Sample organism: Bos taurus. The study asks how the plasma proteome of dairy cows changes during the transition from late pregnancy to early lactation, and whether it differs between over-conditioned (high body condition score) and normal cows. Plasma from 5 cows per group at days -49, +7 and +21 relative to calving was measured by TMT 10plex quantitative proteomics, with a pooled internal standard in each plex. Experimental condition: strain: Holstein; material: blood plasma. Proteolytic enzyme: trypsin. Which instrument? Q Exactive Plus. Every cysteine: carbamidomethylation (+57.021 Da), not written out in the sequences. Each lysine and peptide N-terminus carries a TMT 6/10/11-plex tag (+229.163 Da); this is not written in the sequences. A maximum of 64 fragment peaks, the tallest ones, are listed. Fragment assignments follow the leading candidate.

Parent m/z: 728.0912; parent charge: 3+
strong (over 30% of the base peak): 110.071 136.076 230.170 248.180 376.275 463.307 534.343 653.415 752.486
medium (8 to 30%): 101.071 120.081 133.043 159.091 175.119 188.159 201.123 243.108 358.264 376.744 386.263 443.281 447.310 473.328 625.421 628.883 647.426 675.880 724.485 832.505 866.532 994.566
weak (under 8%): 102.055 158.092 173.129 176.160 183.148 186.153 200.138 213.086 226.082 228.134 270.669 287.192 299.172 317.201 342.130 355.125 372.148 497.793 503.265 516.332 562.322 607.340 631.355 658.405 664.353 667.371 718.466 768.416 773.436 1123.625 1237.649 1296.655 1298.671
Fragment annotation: 376.275 -> y1 +K, 463.307 -> y2 +S, 534.343 -> y3 +A, 647.426 -> y4 +L, 718.466 -> y5 +A, 832.505 -> y6 +N, 287.192 -> b1 +G, 386.263 -> b2 +V, 443.281 -> b3 +G, 653.415 -> b5 +PL, 752.486 -> b6 +V, 866.532 -> b7 +N, 1123.625 -> b9 +QE, 516.332 -> y3-H2O, 358.264 -> a2, 625.421 -> a5, 299.172 -> int(INA), 372.148 -> int(NQE), 101.071 -> Imm-Q, 102.055 -> Imm-E, 230.170 -> whole tag
First choice: GVGPLVNQENINALASK
Confidence: 99%
Mods: only the fixed ones; Molecular formula: C90[13C]8H166N24[15N]2O29; Monoisotopic mass: 2181.2523 Da; Precursor error: -0.2 ppm; Source protein: Complement factor B (CFB, P81187); Cleavage: one end was not made by the enzyme